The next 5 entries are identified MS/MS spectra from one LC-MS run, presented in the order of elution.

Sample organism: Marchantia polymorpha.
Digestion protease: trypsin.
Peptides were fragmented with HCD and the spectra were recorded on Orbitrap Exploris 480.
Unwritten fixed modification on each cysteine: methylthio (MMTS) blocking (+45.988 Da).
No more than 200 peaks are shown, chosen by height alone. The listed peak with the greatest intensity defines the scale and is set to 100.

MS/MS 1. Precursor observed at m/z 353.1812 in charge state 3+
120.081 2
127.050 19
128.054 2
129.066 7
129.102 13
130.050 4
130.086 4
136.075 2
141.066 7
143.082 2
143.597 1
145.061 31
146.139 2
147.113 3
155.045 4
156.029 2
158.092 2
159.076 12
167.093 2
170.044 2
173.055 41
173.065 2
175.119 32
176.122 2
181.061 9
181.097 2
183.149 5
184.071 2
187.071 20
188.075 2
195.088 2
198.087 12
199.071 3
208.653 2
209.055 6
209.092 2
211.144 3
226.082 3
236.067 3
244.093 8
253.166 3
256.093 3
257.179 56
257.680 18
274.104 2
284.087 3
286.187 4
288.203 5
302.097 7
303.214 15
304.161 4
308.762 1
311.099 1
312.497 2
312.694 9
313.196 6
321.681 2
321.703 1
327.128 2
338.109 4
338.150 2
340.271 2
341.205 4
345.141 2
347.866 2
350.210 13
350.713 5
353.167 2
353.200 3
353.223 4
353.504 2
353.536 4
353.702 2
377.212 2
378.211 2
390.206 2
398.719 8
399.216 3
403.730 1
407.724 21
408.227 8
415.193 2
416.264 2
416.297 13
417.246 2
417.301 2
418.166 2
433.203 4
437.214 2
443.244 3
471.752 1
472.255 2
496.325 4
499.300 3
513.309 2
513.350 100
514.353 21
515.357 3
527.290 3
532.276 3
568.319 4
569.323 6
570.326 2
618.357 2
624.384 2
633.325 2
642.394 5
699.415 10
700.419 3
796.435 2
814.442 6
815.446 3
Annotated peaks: y4 at 513.350, y4++ at 257.179, b2 at 173.055, y1 at 175.119, a2 at 145.061, y7++ at 407.724, y4 13C at 514.353, int AD at 187.071, y4++ 13C at 257.680, y2 at 303.214, y6++ at 350.210, y3 at 416.297, int AD-CO at 159.076, y6 at 699.415, y5-H2O++ at 312.694, y7-H2O++ at 398.719, y7++ 13C at 408.227, b3 at 244.093, int GA at 129.066, int DGE at 302.097, y7 at 814.442, y5-H2O++ 13C at 313.196, int PI-CO at 183.149, y6++ 13C at 350.713, y5 at 642.394, y4-NH3 at 496.325, y6-H2O++ at 341.205, b2-H2O at 155.045, y2-NH3 at 286.187, b9-H2O++ at 433.203, int DGE-H2O at 284.087, y8++ at 443.244, y7 13C at 815.446, int PI at 211.144, y6 13C at 700.419, b3-H2O at 226.082, y4 13C2 at 515.357, y1-NH3 at 158.092, y7-H2O at 796.435, y1 13C at 176.122, y5-H2O at 624.384, y3++ at 208.653, int AD 13C at 188.075, y3 13C at 417.301, y2-NH3++ at 143.597, y9++ at 471.752, y5++ at 321.703
ID: DGADGEPIKR
ID confidence: high
PTMs: none
Order not shown by the fragments: none

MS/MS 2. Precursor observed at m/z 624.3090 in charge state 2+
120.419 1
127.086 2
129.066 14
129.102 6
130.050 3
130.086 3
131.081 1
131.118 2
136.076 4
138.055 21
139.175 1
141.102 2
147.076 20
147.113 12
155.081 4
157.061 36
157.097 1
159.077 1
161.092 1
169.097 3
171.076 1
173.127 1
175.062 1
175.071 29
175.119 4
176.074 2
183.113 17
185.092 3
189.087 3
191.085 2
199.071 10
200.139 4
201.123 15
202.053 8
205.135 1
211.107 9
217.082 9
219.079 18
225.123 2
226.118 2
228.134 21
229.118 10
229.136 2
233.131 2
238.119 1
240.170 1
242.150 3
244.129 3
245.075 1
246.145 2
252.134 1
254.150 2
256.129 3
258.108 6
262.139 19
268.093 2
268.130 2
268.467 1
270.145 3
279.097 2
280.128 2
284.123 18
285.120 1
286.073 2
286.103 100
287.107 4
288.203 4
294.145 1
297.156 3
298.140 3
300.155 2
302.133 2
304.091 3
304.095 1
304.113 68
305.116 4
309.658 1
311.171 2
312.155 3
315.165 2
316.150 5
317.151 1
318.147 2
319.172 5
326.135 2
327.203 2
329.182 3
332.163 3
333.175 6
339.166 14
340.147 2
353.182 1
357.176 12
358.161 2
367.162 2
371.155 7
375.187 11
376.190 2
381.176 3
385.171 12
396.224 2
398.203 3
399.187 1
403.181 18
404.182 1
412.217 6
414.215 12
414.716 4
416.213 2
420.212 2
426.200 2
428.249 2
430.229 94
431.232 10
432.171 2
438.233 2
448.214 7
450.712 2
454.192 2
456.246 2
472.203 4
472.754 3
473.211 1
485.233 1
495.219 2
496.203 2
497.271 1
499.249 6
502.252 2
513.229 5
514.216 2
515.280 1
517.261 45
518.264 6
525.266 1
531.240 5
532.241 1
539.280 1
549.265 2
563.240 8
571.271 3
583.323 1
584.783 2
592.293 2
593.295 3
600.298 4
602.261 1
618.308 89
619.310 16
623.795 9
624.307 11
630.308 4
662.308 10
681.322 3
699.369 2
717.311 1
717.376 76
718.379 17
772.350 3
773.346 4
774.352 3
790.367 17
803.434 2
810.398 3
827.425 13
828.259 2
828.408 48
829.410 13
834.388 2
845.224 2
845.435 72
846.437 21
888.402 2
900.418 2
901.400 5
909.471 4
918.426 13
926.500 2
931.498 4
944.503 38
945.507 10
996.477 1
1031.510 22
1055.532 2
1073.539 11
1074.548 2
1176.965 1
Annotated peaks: b3-H2O at 286.103, y4 at 430.229, y6 at 618.308, y7 at 717.376, y8 at 845.435, b3 at 304.113, y8-NH3 at 828.408, y5 at 517.261, y9 at 944.503, b2-H2O at 157.061, b2 at 175.071, int VQ at 228.134, y8 13C at 846.437, a2 at 147.076, y2 at 262.139, b4 at 403.181, int PAD at 284.123, int VT-H2O at 183.113, y7 13C at 718.379, y6 13C at 619.310, int VT at 201.123, int EVQ-H2O at 339.166, y8-NH3 13C at 829.410, y8-H2O at 827.425, int EVQ at 357.176, b4-H2O at 385.171, y8-H2O++ at 414.215, y1 at 147.113, precursor++ at 624.307, a4 at 375.187, y10 at 1073.539, int SE-H2O at 199.071, y9 13C at 945.507, int EV at 229.118, y4 13C at 431.232, int EV-H2O at 211.107, int SE at 217.082, int SPAD at 371.155, y3 at 333.175, y1-H2O at 129.102, y5-H2O at 499.249, y4-H2O at 412.217, y5 13C at 518.264, b5-H2O at 513.229, b5 at 531.240, y3-NH3 at 316.150, y8-H2O++ 13C at 414.716, b3-H2O 13C at 287.107, int VQ-CO at 200.139, b6 at 630.308, b3 13C at 305.116, y6-H2O at 600.298, int PA at 169.097, int QVT at 329.182, int TS at 189.087, int SP at 185.092, int SPA at 256.129, y1-NH3 at 130.086, y9++ at 472.754, y2-H2O at 244.129, int EVQV at 456.246, y7-H2O at 699.369, int VQV at 327.203, int QVTS at 416.213, y10 13C at 1074.548, int VQ 13C at 229.136, y10-H2O at 1055.532, int QVT-H2O at 311.171, int PA-CO at 141.102, b2 13C at 176.074, y3-H2O at 315.165, y9-H2O at 926.500, int VQVT at 428.249, a4 13C at 376.190, b5-NH3 at 514.216, int TS-H2O at 171.076, b4 13C at 404.182, b5 13C at 532.241, y3-NH3 13C at 317.151, y6++ at 309.658, int SP-CO at 157.097, int VT-CO at 173.127, int SPA-H2O at 238.119, int TS-CO at 161.092
ID: SSEVQVTSPADK
ID confidence: high
PTMs: none
Order not shown by the fragments: none
Another precursor seems to contribute: AM[+15.9949]LQQVDEGSR/2 at m/z 625.29, with y1 at 175.119, b2 at 219.079, y3 at 319.172, b3 at 332.163, y4 at 448.214, y5 at 563.240, y6 at 662.308, y7 at 790.367, y8 at 918.426, y9 at 1031.510

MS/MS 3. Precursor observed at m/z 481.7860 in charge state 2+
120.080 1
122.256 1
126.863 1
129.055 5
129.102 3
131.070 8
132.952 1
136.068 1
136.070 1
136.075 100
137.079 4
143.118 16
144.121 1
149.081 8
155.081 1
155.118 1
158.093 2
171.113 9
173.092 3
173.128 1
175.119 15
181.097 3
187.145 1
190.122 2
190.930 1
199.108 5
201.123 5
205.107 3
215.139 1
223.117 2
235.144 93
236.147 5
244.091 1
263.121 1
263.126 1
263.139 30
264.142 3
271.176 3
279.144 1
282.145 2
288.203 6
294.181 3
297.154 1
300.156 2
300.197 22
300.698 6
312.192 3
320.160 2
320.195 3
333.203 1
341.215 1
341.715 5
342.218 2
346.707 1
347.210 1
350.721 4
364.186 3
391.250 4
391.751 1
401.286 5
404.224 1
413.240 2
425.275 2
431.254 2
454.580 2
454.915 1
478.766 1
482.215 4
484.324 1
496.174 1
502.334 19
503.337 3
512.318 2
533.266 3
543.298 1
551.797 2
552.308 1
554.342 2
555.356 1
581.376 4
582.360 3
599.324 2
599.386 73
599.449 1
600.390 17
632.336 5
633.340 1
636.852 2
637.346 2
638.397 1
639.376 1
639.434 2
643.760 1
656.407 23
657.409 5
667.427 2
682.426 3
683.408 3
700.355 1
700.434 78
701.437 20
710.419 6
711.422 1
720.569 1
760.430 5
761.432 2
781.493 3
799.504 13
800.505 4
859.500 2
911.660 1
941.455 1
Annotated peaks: immonium Y at 136.075, a2 at 235.144, y6 at 700.434, y5 at 599.386, b2 at 263.139, y5++ at 300.197, y6 13C at 701.437, y4 at 502.334, y5 13C at 600.390, y1 at 175.119, y7 at 799.504, int TP-CO at 171.113, y5++ 13C at 300.698, y2 at 288.203, a2 13C at 236.147, y6-H2O++ at 341.715, int TP at 199.108, y3 at 401.286, int VT at 201.123, y6++ at 350.721, y7 13C at 800.505, y5-H2O at 581.376, immonium Y 13C at 137.079, y7-H2O++ at 391.250, y6-NH3 at 683.408, int PTI at 312.192, y7-H2O at 781.493, y5-NH3 at 582.360, y6-H2O at 682.426, b3 at 364.186, y4 13C at 503.337, y2-NH3 at 271.176, int TP-H2O at 181.097, int PTI-H2O at 294.181, b2 13C at 264.142, int TPT at 300.156, int TPTI at 413.240, int PTII at 425.275, y6-H2O++ 13C at 342.218, int TPT-H2O at 282.145, y1-NH3 at 158.093, int VT-CO at 173.128, y4-H2O at 484.324, y7-H2O++ 13C at 391.751, int TI at 215.139, int TI-CO at 187.145
ID: YVTPTIIR
ID confidence: high
PTMs: none
Order not shown by the fragments: none

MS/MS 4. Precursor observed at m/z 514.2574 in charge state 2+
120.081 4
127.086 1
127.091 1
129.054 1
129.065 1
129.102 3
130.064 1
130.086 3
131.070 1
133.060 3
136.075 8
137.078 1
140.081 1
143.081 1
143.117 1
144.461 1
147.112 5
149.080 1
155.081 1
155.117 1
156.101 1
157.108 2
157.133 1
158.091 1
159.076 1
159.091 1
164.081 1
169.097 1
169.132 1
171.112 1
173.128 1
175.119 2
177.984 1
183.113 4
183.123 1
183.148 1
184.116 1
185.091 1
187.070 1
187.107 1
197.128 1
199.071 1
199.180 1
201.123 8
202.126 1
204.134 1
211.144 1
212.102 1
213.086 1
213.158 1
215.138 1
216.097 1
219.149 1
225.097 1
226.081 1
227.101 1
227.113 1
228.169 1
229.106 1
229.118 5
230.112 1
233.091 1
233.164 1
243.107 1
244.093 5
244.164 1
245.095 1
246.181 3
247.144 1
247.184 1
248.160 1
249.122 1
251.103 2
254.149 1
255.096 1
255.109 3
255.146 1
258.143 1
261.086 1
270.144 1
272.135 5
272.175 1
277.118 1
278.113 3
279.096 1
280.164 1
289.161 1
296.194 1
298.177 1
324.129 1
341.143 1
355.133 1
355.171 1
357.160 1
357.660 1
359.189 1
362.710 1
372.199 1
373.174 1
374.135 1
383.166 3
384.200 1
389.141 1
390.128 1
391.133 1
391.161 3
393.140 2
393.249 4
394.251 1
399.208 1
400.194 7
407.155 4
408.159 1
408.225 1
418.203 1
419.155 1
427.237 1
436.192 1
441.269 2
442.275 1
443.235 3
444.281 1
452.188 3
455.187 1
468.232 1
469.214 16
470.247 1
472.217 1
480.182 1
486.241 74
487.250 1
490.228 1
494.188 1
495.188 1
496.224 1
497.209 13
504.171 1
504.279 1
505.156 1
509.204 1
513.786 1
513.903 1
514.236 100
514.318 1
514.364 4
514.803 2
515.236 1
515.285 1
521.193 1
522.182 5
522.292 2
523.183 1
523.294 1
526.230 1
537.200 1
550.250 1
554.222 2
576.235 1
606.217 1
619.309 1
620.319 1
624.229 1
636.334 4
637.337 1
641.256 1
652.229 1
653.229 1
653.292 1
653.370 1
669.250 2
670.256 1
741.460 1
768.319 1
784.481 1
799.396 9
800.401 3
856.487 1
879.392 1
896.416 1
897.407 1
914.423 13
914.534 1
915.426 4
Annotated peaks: y7 at 914.423, y6 at 799.396, immonium Y at 136.075, a2 at 201.123, b2 at 229.118, y1 at 147.112, int DYNE at 522.182, y7 13C at 915.426, int YNE at 407.155, immonium F at 120.081, y5 at 636.334, y3 at 393.249, int NEF at 391.161, y1-H2O at 129.102, y1-NH3 at 130.086, y6 13C at 800.401, y2 at 246.181, y4 at 522.292, int YNEF at 554.222, int DYN at 393.140, y5 13C at 637.337, y7-H2O at 896.416, int DYNE 13C at 523.183, immonium Y 13C at 137.078, y5-NH3 at 619.309, y2-H2O at 228.169, y4-H2O at 504.279, y4 13C at 523.294, y3 13C at 394.251, int YNE 13C at 408.159, a2 13C at 202.126, int NEFV at 490.228, y2 13C at 247.184
ID: IDYNEFVK
ID confidence: high
PTMs: none
Order not shown by the fragments: none

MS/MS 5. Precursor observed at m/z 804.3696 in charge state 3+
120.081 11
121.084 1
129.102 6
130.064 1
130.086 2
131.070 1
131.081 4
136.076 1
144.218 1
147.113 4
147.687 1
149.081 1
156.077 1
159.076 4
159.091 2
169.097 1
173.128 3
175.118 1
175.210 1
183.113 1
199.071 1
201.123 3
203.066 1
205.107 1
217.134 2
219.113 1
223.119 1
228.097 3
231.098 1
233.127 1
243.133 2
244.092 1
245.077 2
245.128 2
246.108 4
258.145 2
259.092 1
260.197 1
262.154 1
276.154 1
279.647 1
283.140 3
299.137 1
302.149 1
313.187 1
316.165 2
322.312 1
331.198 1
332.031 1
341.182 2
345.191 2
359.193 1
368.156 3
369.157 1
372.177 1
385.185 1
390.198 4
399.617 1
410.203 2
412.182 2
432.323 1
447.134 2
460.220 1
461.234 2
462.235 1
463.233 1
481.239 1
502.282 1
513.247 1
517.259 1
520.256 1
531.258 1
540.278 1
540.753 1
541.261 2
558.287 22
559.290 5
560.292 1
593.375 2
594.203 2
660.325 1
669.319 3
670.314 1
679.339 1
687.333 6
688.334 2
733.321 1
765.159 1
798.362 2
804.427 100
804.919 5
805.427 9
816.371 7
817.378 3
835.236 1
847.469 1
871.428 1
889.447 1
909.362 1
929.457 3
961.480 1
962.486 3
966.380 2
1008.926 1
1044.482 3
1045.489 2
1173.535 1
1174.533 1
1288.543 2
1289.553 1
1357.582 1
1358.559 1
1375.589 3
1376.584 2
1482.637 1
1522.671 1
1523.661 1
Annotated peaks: y5 at 558.287, immonium F at 120.081, y7 at 816.371, y1-H2O at 129.102, y6 at 687.333, y5 13C at 559.290, y1 at 147.113, y3 at 390.198, b2 at 159.076, a2 at 131.081, b3 at 246.108, int SI at 201.123, b3-H2O at 228.097, y7 13C at 817.378, y6-H2O at 669.319, y12 at 1375.589, y9 at 1044.482, y8 at 929.457, int SI-CO at 173.128, int PAN at 283.140, y5-NH3 at 541.261, int PF-CO at 217.134, y1-NH3 at 130.086, precursor-H2O+++ at 798.362, b4-H2O at 341.182, y11 at 1288.543, int SDED at 447.134, int PF at 245.128, y2-H2O at 258.145, int DE at 245.077, int EPAN at 412.182, y4 at 461.234, int LE at 243.133, int PFA at 316.165, y6 13C at 688.334, y12 13C at 1376.584, y9 13C at 1045.489, y5++ at 279.647, int SD at 203.066, y10 13C at 1174.533, b10 at 889.447, y11 13C at 1289.553, int GPF at 302.149, int PFAF at 463.233, a4 at 331.198, int EE-CO at 231.098, b10-H2O at 871.428, int LEE at 372.177, y12-NH3 at 1358.559, y10 at 1173.535, int EE at 259.092, b15 at 1482.637, y4 13C at 462.235, y12-H2O at 1357.582, immonium F 13C at 121.084, int FA at 219.113, int PA at 169.097, y2 at 276.154, b4 at 359.193, int SI-H2O at 183.113, int NE at 244.092, y5 13C2 at 560.292, b6 at 517.259, y5-H2O at 540.278
ID: SASISAGPFAFSDEDLEEPANEK
ID confidence: high
PTMs: none
Order not shown by the fragments: S1-A2, S5-A6, G7-A10